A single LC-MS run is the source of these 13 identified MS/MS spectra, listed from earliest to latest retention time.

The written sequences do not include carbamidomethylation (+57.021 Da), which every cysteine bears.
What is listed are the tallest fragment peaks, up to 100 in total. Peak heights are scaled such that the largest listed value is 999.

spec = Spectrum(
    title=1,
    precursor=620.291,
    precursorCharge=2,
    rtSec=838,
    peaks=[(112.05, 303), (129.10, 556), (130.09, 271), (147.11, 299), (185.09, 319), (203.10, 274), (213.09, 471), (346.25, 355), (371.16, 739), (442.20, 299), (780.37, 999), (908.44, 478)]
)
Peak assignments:
  129.10 y1-H2O
  130.09 y1-NH3
  147.11 y1
  203.10 a2
  213.09 b2-H2O
  346.25 y3
  371.16 b4-H2O
  442.20 b5-H2O
  780.37 y7
  908.44 y9
Rank 1: ETTGAGMMDAKK, 90%
Measured neutral mass: 1238.567 Da

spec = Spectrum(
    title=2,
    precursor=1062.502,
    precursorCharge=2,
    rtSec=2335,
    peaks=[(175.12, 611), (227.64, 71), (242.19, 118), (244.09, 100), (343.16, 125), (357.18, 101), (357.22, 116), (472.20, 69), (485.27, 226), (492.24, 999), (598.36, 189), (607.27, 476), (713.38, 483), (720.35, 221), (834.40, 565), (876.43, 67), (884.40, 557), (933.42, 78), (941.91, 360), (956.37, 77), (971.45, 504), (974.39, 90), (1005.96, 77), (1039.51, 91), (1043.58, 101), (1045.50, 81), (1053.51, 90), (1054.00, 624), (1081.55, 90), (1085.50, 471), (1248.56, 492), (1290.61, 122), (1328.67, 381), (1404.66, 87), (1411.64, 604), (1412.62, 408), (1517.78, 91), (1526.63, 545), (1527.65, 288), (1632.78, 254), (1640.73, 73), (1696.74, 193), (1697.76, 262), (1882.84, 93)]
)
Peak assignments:
  175.12 y1
  242.19 b2
  244.09 int. DAG
  343.16 int. NID
  357.18 int. DAGL
  357.22 b3
  485.27 b5
  492.24 y4
  598.36 b6
  607.27 y5
  713.38 b7
  720.35 y6
  834.40 y7
  884.40 y15²⁺
  941.91 y16²⁺
  971.45 y8
  1005.96 y17²⁺
  1039.51 b9
  1053.51 prec-H2O²⁺
  1054.00 prec-NH3²⁺
  1085.50 y9
  1248.56 y10
  1290.61 b11
  1404.66 b12
  1411.64 y11
  1526.63 y12
  1632.78 b14
  1696.74 y14
  1882.84 y16
Rank 1: LKDAGLDYYNHNIDTSER, 99%
Measured neutral mass: 2122.989 Da

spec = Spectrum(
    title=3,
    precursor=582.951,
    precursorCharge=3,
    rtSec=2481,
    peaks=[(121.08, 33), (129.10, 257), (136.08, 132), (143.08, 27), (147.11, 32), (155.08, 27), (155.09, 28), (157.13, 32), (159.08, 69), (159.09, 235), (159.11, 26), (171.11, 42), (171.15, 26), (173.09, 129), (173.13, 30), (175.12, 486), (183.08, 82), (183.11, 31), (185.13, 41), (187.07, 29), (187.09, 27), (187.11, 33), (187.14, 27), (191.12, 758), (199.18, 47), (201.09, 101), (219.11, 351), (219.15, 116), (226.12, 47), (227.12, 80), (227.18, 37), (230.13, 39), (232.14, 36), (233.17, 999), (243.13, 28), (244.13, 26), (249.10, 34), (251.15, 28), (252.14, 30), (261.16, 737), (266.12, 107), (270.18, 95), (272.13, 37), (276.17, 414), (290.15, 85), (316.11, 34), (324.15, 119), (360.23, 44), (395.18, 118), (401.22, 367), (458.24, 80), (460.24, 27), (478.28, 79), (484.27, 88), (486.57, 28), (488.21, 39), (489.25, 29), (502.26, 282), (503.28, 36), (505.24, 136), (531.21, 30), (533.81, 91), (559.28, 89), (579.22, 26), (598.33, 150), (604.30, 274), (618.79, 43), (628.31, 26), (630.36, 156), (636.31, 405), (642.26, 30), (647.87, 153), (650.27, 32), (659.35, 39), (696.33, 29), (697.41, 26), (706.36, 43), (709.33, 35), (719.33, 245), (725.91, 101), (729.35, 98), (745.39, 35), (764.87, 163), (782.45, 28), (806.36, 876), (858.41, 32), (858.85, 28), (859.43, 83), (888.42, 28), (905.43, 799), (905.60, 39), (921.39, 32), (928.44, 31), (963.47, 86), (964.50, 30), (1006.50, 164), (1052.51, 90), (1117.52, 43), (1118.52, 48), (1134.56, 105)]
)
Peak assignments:
  159.09 W immonium
  175.12 y1
  191.12 a2
  219.11 b2
  290.15 b3
  395.18 int. AWH
  401.22 y3
  486.57 y11³⁺
  502.26 y4
  505.24 int. FNDK
  559.28 y9-NH3²⁺
  630.36 y5
  636.31 y10²⁺
  729.35 y11²⁺
  745.39 y6
  764.87 y12²⁺
  859.43 y7
  888.42 b7
  1006.50 y8
  1134.56 y9
Rank 1: AFAWHQFNDKTPER, 99%
Measured neutral mass: 1745.831 Da

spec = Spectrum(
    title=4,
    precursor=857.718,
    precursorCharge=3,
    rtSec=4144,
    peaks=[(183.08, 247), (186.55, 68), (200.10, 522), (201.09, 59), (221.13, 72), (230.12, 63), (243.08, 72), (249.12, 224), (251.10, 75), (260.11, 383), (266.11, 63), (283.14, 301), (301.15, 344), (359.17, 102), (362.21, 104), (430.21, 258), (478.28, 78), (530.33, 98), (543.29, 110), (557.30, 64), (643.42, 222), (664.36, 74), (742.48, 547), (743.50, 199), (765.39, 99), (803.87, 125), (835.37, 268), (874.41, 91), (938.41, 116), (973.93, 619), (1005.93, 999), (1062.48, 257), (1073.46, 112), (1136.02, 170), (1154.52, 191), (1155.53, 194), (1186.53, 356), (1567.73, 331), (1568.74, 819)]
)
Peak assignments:
  183.08 b2-NH3
  200.10 b2
  201.09 int. AE
  221.13 int. TF-CO
  230.12 int. QT
  249.12 int. TF
  283.14 b3-H2O
  301.15 b3
  430.21 b4-H2O
  543.29 b5-H2O
  835.37 y13²⁺
  874.41 y7-CH4SO
  938.41 y7
  973.93 y16-CH4SO²⁺
  1005.93 y16²⁺
  1062.48 y17²⁺
  1136.02 y18²⁺
  1186.53 y19²⁺
Rank 1: AQTFLPEDYRPAEDEPFM(ox)NER, 90%
Measured neutral mass: 2570.132 Da

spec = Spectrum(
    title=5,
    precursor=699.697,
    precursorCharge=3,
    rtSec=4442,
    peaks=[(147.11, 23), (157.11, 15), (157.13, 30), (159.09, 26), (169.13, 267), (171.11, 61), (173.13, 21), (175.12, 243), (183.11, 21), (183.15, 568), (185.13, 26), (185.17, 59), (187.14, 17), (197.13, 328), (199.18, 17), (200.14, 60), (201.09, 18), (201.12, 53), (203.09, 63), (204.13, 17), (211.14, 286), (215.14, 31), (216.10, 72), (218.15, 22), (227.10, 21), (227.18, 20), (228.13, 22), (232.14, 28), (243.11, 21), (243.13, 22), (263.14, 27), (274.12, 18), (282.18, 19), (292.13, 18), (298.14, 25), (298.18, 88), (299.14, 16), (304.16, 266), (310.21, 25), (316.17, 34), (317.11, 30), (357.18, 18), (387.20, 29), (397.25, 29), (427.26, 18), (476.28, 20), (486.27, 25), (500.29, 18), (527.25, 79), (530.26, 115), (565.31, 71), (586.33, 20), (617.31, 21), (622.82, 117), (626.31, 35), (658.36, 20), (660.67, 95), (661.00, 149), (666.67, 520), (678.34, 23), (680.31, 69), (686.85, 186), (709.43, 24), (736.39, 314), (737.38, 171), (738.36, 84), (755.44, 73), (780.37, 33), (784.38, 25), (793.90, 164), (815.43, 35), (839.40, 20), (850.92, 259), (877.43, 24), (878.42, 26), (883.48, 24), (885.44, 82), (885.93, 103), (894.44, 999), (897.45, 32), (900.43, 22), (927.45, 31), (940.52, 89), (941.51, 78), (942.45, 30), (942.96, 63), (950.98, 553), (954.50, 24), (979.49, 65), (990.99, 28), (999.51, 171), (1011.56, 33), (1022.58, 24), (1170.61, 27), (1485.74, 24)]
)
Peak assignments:
  157.11 y1-H2O
  159.09 W immonium
  169.13 a2
  173.13 int. LS-CO
  175.12 y1
  183.11 int. LS-H2O
  183.15 int. PL-CO
  187.14 int. TL-CO
  197.13 b2
  200.14 int. VQ-CO
  201.12 int. LS
  211.14 int. PL
  215.14 int. TL
  216.10 int. QS
  227.10 int. PE
  228.13 int. VQ
  274.12 int. SW
  298.18 int. PLS
  304.16 y2
  310.21 b3
  317.11 int. SND
  397.25 b4
  486.27 y8²⁺
  527.25 int. PLSND
  530.26 y4
  622.82 y10²⁺
  626.31 b6
  666.67 y17³⁺
  678.34 y11-NH3²⁺
  686.85 y11²⁺
  736.39 y12²⁺
  793.90 y13²⁺
  850.92 y14²⁺
  885.44 y15-H2O²⁺
  885.93 y15-NH3²⁺
  894.44 y15²⁺
  950.98 y16²⁺
  954.50 y8-NH3
  990.99 y17-NH3²⁺
  999.51 y17²⁺
Rank 1: VPLSNDVQSWATLRPEER, 99%
Measured neutral mass: 2096.069 Da

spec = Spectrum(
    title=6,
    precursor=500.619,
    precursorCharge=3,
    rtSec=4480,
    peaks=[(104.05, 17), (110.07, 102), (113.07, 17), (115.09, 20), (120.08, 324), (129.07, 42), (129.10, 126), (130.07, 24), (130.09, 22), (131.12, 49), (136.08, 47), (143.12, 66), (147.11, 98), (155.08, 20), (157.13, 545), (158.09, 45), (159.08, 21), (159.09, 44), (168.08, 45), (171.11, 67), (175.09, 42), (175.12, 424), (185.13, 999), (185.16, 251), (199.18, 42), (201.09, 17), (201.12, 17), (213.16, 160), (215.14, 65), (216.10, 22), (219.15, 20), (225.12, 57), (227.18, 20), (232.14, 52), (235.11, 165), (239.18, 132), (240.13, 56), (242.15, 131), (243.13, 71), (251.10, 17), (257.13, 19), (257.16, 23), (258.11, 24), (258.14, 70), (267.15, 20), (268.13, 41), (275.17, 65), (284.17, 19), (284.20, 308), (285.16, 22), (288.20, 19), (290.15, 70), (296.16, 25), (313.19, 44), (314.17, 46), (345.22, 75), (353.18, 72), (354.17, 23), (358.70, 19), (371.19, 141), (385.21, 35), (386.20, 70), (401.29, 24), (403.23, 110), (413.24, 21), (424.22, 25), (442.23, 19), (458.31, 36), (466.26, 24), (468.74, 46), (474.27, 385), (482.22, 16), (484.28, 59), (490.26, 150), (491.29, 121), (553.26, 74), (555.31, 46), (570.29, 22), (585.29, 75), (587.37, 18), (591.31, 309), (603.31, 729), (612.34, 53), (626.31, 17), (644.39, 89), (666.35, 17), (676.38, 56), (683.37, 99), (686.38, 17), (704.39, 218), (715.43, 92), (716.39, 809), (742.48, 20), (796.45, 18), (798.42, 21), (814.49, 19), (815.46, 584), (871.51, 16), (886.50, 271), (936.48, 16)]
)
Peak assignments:
  129.10 y1-H2O
  130.09 y1-NH3
  147.11 y1
  225.12 b2-NH3
  242.15 b2
  257.16 y2-H2O
  258.14 y2-NH3
  275.17 y2
  296.16 y5²⁺
  353.18 b3-H2O
  371.19 b3
  386.20 y3-NH3
  403.23 y3
  466.26 b4-H2O
  484.28 b4
  490.26 y4
  591.31 y5
  612.34 b5
  683.37 b6
  686.38 y6-H2O
  704.39 y6
  796.45 b7
Rank 1: LQELQALLTSQQK, 99%
Measured neutral mass: 1498.835 Da

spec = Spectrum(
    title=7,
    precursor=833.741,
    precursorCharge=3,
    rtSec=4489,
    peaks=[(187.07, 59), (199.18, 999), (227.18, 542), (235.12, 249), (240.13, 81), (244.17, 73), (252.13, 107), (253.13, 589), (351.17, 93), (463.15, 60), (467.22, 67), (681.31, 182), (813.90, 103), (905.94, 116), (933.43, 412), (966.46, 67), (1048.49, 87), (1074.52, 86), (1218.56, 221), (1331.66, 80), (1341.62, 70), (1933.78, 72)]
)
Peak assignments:
  187.07 int. AD
  199.18 a2
  227.18 b2
  235.12 y2-H2O
  253.13 y2
  463.15 int. ADM(ox)E
  467.22 y8²⁺
  681.31 int. PNHANF
  813.90 y15²⁺
  933.43 y8
  1218.56 y11
  1331.66 y12
Rank 1: LLADM(ox)EALGTHIGLDPNHANFPH, 90%
Measured neutral mass: 2498.201 Da

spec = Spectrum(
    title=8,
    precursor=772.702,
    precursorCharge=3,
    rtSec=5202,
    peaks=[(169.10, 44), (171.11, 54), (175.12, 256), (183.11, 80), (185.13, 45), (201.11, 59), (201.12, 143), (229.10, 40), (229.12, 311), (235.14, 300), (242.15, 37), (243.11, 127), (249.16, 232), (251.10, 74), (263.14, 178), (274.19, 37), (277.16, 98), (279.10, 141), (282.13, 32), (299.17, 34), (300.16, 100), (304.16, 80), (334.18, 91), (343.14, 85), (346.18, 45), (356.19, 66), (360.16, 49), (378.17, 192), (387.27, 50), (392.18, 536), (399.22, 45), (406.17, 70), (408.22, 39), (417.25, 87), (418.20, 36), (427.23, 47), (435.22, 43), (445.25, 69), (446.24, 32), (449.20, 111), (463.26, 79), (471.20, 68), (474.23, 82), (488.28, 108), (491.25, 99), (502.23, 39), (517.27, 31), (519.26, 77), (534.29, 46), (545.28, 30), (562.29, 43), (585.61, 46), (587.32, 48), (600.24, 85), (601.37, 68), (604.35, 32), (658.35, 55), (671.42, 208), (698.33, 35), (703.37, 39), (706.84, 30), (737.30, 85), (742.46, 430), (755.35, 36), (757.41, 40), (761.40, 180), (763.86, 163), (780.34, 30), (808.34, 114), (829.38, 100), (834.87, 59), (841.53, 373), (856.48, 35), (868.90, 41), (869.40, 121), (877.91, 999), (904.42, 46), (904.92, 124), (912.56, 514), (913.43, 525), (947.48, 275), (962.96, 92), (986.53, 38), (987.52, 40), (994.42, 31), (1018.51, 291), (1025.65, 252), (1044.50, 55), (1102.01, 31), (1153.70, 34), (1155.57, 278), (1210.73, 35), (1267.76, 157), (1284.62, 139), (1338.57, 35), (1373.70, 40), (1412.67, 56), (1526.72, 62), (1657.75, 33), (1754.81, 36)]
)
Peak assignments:
  169.10 int. AP
  171.11 int. VA
  175.12 y1
  185.13 int. LA
  201.11 int. PM-CO
  201.12 a2
  229.10 int. PM
  229.12 b2
  235.14 int. YV-CO
  243.11 int. NQ
  251.10 int. DY-CO
  263.14 int. YV
  279.10 int. DY
  304.16 y2
  343.14 int. PMN
  378.17 int. DYV
  392.18 b3
  417.25 y3
  449.20 int. DYVA
  471.20 int. PMNQ
  488.28 y4
  491.25 b4
  534.29 a5
  562.29 b5
  600.24 int. PMNQE
  601.37 y5
  698.33 y11-NH3²⁺
  706.84 y11²⁺
  737.30 int. PMNQEH
  755.35 y12-NH3²⁺
  761.40 y6
  763.86 y12²⁺
  829.38 y13²⁺
  868.90 y14-H2O²⁺
  869.40 y14-NH3²⁺
  877.91 y14²⁺
  904.42 b8
  904.92 y15-NH3²⁺
  913.43 y15²⁺
  947.48 y7
  962.96 y16²⁺
  1018.51 y8
  1044.50 y17²⁺
  1102.01 y18²⁺
  1155.57 y9
  1284.62 y10
  1412.67 y11
  1526.72 y12
  1657.75 y13
  1754.81 y14
Rank 1: LDYVAPMNQEHAWCLAIER, 99%
Measured neutral mass: 2315.084 Da
Apparently also in the isolation window: LYGGQLAVAGNIIVR/2 at m/z 772.45, with y2 274.19, b2 277.16, b3 334.18, y3 387.27, b5 519.26, y6 671.42, b7 703.37, y7 742.46, y8 841.53, y9 912.56, y10 1025.65, y11 1153.70, y12 1210.73

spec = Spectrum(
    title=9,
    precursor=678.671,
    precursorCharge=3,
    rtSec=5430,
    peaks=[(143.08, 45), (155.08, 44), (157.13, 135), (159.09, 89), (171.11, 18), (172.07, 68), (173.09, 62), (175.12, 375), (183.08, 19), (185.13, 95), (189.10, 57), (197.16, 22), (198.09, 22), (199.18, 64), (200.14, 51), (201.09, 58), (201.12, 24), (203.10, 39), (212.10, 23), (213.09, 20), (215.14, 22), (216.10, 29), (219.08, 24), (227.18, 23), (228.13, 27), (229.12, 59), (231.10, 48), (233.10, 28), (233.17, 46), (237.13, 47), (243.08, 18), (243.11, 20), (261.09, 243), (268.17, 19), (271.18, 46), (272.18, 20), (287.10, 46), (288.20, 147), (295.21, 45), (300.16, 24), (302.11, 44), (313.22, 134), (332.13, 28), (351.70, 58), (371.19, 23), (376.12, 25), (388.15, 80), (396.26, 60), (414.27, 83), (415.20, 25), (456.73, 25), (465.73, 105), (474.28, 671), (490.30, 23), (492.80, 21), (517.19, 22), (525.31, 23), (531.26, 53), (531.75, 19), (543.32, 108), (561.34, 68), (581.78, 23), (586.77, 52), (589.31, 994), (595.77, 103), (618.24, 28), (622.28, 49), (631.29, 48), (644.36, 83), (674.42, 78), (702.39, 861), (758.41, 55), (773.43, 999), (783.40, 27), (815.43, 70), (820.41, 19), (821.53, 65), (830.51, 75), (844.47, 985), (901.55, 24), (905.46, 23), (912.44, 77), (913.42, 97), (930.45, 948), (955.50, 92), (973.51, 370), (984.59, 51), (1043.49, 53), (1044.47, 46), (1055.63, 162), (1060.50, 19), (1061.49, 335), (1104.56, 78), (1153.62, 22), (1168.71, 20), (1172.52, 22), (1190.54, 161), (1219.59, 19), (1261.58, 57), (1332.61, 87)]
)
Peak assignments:
  143.08 int. AA
  157.13 int. AL-CO
  159.09 W immonium
  172.07 int. NG
  173.09 int. EA-CO
  175.12 y1
  183.08 int. EA-H2O
  185.13 int. AL
  198.09 int. TN-H2O
  200.14 b2
  201.09 int. EA
  201.12 int. ID-CO
  203.10 int. TE-CO
  213.09 int. TE-H2O
  215.14 int. LT
  216.10 int. TN
  229.12 int. ID
  231.10 int. TE
  233.10 int. ME-CO
  243.08 int. ME-H2O
  261.09 int. ME
  271.18 y2-NH3
  287.10 int. NGD
  288.20 y2
  295.21 b3-H2O
  300.16 int. AID
  302.11 int. DW
  313.22 b3
  332.13 int. MEA
  351.70 y5²⁺
  371.19 b7-NH3²⁺
  376.12 int. DME
  388.15 int. TNGD
  396.26 b4-H2O
  414.27 b4
  415.20 int. IDW
  456.73 b9-H2O²⁺
  465.73 b9²⁺
  474.28 y3
  525.31 b5-H2O
  543.32 b5
  586.77 b11-H2O²⁺
  589.31 y4
  595.77 b11²⁺
  622.28 b12-H2O²⁺
  631.29 b12²⁺
  644.36 b6
  702.39 y5
  758.41 b7
  773.43 y6
  815.43 b8
  844.47 y7
  912.44 b9-H2O
  913.42 b9-NH3
  930.45 b9
  955.50 y8-H2O
  973.51 y8
  1043.49 b10-H2O
  1044.47 b10-NH3
  1061.49 b10
  1104.56 y9
  1172.52 b11-H2O
  1190.54 b11
  1219.59 y10
  1261.58 b12
  1332.61 b13
Rank 1: KALTETNGDMEAAIDWLR, 99%
Measured neutral mass: 2032.991 Da

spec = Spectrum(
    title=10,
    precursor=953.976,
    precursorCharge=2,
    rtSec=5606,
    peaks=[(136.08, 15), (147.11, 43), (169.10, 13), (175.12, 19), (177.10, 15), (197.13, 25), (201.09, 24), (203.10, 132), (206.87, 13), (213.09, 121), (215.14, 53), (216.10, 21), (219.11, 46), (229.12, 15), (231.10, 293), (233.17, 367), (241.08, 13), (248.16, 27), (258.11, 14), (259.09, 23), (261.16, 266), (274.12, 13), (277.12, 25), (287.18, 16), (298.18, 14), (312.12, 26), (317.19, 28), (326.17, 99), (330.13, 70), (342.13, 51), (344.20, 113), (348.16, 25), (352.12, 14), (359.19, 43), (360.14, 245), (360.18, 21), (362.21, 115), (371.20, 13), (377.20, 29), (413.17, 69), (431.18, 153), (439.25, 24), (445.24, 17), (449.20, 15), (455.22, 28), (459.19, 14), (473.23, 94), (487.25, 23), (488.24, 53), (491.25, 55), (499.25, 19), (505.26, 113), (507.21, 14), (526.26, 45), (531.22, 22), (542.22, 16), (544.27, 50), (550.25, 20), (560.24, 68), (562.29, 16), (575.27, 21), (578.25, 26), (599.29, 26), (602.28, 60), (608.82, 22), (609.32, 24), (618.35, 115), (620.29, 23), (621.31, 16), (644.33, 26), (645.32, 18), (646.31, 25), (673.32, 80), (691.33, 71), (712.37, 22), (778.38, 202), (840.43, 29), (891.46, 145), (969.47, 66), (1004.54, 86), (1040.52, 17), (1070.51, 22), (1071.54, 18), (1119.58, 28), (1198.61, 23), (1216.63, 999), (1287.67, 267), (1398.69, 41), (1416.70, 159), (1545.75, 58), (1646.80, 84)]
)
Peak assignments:
  147.11 y1
  169.10 int. AP
  197.13 int. LT-H2O
  201.09 int. EA
  203.10 int. TE-CO
  213.09 int. PD
  215.14 int. LT
  229.12 int. DI
  231.10 int. TE
  233.17 a2
  241.08 int. EE-H2O
  248.16 y2
  258.11 int. QE
  259.09 int. EE
  261.16 b2
  274.12 int. LC
  312.12 int. EEA-H2O
  326.17 int. PDI
  330.13 int. EEA
  342.13 int. TEE-H2O
  344.20 b3-H2O
  359.19 y3-H2O
  360.14 int. TEE
  362.21 b3
  377.20 y3
  413.17 int. EAPD
  431.18 int. TEEA
  439.25 int. PDIL
  487.25 y4-H2O
  488.24 y4-NH3
  491.25 b4
  505.26 y4
  599.29 int. PDILC
  602.28 b5-H2O
  608.82 y10²⁺
  618.35 y5
  620.29 b5
  644.33 y11²⁺
  673.32 b6-H2O
  691.33 b6
  712.37 int. PDILCL
  778.38 y6
  891.46 y7
  1004.54 y8
  1119.58 y9
  1198.61 y10-H2O
  1216.63 y10
  1287.67 y11
  1398.69 y12-H2O
  1416.70 y12
  1545.75 y13
  1646.80 y14
Rank 1: FLTEEAPDILCLQETK, 99%
Measured neutral mass: 1905.937 Da

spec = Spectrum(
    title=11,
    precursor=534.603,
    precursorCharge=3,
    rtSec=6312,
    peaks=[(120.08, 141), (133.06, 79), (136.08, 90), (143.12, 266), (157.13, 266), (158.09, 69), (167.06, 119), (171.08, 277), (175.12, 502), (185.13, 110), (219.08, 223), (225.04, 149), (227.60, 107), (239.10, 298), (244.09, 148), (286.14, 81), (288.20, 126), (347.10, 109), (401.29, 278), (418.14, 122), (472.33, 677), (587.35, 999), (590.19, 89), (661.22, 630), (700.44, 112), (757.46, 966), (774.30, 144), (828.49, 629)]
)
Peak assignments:
  157.13 int. AI-CO
  158.09 y1-NH3
  175.12 y1
  185.13 int. AI
  244.09 b2
  286.14 int. GLD
  288.20 y2
  347.10 int. CDA
  401.29 y3
  418.14 int. CDAA
  472.33 y4
  587.35 y5
  590.19 b5
  661.22 b6
  700.44 y6
  757.46 y7
  774.30 b7
  828.49 y8
Rank 1: DQCDAAIAGLDALIR, 99%
Measured neutral mass: 1600.787 Da

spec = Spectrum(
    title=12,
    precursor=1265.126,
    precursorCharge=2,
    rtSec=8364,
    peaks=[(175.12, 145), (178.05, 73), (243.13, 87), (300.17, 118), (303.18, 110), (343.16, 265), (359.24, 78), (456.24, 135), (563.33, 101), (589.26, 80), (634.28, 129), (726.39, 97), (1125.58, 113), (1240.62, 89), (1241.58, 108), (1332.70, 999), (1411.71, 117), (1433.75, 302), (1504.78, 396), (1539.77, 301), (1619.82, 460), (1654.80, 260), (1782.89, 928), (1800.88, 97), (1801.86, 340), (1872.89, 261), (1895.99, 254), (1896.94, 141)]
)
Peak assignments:
  175.12 y1
  343.16 int. DGGL
  359.24 y3
  634.28 b6
  1332.70 y12
  1433.75 y13
  1504.78 y14
  1619.82 y15
  1782.89 y16
  1895.99 y17
Rank 1: YQDGGLIYDATPEVMAEFAVLAR, 90%
Measured neutral mass: 2528.237 Da

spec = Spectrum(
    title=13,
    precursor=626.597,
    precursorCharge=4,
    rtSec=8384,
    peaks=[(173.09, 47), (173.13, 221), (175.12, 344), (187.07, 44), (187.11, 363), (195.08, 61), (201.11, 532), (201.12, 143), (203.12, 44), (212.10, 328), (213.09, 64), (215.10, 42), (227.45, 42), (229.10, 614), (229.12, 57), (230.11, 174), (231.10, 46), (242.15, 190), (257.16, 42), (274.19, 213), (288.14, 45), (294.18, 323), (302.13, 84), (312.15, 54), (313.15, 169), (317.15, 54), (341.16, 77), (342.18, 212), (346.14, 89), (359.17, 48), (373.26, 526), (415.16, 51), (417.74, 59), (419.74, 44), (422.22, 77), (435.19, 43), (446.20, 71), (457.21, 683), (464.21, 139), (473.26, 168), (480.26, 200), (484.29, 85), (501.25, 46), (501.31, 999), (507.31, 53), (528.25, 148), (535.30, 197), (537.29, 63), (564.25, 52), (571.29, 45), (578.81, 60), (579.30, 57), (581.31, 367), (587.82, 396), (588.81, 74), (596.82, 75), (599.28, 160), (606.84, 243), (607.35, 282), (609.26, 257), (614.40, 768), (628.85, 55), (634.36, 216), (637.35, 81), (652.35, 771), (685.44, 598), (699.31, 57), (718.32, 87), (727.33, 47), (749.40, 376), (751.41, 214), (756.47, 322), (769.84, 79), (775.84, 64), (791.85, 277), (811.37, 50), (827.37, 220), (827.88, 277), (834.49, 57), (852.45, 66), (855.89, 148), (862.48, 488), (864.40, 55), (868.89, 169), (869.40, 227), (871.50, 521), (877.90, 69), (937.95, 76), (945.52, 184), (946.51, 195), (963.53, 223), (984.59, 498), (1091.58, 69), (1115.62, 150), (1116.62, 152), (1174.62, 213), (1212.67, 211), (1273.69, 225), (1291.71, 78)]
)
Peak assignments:
  173.13 int. TV-CO
  175.12 y1
  187.07 int. DA
  187.11 int. VD-CO
  201.11 int. PM-CO
  201.12 int. TV
  212.10 int. TQ-H2O
  215.10 int. VD
  229.10 int. PM
  229.12 int. DL
  230.11 int. TQ
  242.15 int. LQ
  257.16 a3
  274.19 y2
  342.18 int. PML
  373.26 y3
  422.22 b4
  457.21 int. PMLD
  473.26 b9-H2O²⁺
  484.29 y4-NH3
  501.31 y4
  507.31 a5
  528.25 int. PMLDA
  535.30 b5
  537.29 b10-H2O²⁺
  587.82 b11-H2O²⁺
  596.82 b11²⁺
  599.28 int. PMLDAA
  606.84 y11²⁺
  607.35 y11²⁺ isotope
  614.40 y5
  637.35 b12-H2O²⁺
  685.44 y6
  749.40 b7
  756.47 y7
  834.49 a8
  862.48 b8
  871.50 y8
  945.52 b9-H2O
  963.53 b9
  984.59 y9
  1091.58 b10
  1115.62 y10
  1116.62 y10 isotope
  1174.62 b11-H2O
  1212.67 y11
  1273.69 b12-H2O
  1291.71 b12
Rank 1: NGIHIVDLTQTVPMLDAALQVVR, 99%
Measured neutral mass: 2502.359 Da

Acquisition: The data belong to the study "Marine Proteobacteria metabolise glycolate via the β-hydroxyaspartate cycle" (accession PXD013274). The material is from Paracoccus denitrificans PD1222. The sample: strain: PD1222; material: cells; time: mid-exponential phase; extract: SDS lysate, tryptic peptides (SP3). Proteolysis: trypsin. Mass spectrometer: Q Exactive.